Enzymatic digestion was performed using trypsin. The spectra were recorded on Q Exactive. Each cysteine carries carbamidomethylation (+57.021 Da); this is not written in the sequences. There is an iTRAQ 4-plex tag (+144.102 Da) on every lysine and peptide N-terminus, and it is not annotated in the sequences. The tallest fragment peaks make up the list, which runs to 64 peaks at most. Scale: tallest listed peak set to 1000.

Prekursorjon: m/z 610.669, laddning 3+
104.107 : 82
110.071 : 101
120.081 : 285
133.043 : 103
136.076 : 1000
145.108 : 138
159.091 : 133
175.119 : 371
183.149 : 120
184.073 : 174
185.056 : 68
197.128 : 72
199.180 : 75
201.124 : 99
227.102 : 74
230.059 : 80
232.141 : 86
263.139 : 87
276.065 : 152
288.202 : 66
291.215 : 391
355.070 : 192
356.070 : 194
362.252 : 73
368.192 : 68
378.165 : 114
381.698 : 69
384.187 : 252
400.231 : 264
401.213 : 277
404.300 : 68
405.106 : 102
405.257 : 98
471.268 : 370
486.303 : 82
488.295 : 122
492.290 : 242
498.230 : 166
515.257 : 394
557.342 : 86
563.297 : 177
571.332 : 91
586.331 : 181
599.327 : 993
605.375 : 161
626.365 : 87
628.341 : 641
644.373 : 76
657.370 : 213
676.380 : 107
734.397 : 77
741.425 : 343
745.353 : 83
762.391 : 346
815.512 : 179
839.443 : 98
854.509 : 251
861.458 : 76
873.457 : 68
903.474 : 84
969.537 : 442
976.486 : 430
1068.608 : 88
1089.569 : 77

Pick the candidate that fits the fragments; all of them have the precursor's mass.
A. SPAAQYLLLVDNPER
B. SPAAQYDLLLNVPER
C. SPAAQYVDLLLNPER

Candidate C. Matches (b and y ions) = 9 for A, 8 for B and 16 for C.

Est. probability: 99%
Peak annotations:
175.119 y1
401.213 y3
515.257 y4
628.341 y5
741.425 y6
854.509 y7
969.537 y8
1068.608 y9
232.141 b1
400.231 b3
471.268 b4
599.327 b5
762.391 b6
861.458 b7
976.486 b8
1089.569 b9
384.187 y3-NH3
498.230 y4-NH3
571.332 a5
734.397 a6
227.102 int. PE
263.139 int. YV
368.192 int. PAAQ
378.165 int. YVD
136.076 Y immonium
145.108 whole tag